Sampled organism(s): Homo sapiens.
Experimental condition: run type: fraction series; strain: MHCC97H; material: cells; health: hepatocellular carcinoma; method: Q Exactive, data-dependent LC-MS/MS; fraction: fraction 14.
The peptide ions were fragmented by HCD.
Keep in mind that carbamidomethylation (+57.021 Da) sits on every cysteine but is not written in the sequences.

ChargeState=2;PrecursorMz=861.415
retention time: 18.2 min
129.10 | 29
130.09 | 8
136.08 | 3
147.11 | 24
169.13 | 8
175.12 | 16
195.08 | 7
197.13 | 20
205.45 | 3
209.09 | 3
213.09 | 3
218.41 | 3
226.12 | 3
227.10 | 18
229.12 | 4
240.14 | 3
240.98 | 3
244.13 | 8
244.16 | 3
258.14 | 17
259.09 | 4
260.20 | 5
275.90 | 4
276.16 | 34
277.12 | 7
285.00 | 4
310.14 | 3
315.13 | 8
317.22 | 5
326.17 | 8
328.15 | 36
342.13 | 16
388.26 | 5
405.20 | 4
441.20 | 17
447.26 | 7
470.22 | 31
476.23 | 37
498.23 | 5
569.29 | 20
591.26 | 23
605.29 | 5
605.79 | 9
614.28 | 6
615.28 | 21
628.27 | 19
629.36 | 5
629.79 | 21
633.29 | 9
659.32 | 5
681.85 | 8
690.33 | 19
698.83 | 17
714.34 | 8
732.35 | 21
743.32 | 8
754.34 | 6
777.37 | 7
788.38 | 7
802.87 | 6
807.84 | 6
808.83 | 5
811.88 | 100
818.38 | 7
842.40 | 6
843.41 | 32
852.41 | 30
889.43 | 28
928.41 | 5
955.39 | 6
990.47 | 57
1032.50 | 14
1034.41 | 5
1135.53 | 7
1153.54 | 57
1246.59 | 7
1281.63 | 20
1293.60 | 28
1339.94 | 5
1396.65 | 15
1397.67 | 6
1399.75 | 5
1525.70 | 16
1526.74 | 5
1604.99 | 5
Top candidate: VPEDKYTAQVDAEEK
Reliability: 99%
Alternative assignments: nothing close
Modified residues: none | Chemical formula: C74H116N18O29 | Theoretical neutral mass: 1720.8156 Da | Share of listed intensity explained: 70% | Source protein: ATP synthase peripheral stalk subunit d, mitochondrial (ATP5PD, O75947) | Location: 81-95 | Organism: Homo sapiens | Precursor neutral mass: 1720.815 Da
Explained peaks: y1-18 = 129.10; y1-17 = 130.09; immonium Y = 136.08; y1 = 147.11; a2 = 169.13; b2 = 197.13; internal-PE-18 = 209.09; internal-PE = 227.10; internal-DK = 244.13; y2-18 = 258.14; internal-EE = 259.09; y2 = 276.16; b3 = 326.17; internal-PED = 342.13; y3 = 405.20; b4 = 441.20; internal-PEDK = 470.22; y4 = 476.23; b5 = 569.29; y5 = 591.26; b11-17^2 = 615.28; internal-PEDKY = 633.29; b12^2 = 659.32; y6 = 690.33; y12^2 = 698.83; b6-18 = 714.34; b6 = 732.35; y13-18^2 = 754.34; y14-18^2 = 802.87; y14^2 = 811.88; y7 = 818.38; parent-18^2 = 852.41; y8 = 889.43; y9 = 990.47; b9 = 1032.50; y10-18 = 1135.53; y10 = 1153.54; b11 = 1246.59; y11 = 1281.63; y12 = 1396.65; y13 = 1525.70